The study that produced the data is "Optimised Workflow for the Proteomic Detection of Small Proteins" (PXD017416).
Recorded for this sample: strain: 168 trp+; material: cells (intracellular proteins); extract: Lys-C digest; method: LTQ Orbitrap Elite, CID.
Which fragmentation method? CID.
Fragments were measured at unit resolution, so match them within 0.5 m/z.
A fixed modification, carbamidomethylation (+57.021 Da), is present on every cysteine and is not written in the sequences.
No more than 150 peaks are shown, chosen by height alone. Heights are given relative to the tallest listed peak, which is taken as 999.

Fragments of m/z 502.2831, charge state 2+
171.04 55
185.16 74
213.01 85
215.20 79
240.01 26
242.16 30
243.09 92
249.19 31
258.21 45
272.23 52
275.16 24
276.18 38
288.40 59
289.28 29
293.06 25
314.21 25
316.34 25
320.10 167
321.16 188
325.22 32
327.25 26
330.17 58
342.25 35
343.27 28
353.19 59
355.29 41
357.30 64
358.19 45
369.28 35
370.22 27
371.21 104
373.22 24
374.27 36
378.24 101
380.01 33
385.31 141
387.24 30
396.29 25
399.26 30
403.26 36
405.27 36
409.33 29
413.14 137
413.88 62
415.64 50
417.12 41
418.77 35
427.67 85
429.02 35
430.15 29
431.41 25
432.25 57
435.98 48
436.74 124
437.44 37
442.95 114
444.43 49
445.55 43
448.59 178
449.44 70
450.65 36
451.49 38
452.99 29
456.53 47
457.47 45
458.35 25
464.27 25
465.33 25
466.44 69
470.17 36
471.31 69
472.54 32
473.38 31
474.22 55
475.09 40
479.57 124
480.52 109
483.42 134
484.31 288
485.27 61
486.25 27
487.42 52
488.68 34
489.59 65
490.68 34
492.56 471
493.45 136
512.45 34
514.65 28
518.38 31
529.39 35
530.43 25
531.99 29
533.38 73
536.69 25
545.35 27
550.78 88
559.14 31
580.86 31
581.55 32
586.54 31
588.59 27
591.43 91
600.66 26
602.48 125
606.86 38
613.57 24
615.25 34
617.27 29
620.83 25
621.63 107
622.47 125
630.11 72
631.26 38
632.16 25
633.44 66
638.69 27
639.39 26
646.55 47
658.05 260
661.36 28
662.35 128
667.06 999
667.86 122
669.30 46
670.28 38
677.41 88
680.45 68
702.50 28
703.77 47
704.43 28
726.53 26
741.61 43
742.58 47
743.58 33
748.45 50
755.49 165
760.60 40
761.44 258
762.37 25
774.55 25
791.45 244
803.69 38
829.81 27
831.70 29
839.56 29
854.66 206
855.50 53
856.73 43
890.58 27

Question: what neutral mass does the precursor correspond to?
The neutral mass is 1002.552 Da, from (m/z − 1.00728) × 2.

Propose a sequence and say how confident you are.
VLEAVSRVM
Chance of being right: 99%

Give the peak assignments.
- b2, 213.01
- y2, 249.19
- b3, 342.25
- y3, 405.27
- b4, 413.14
- y5, 591.43
- y6, 662.35
- b7, 755.49
- y7, 791.45
- b8, 854.66
- b8+i, 855.50

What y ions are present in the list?
y2, y3, y5, y6 and y7.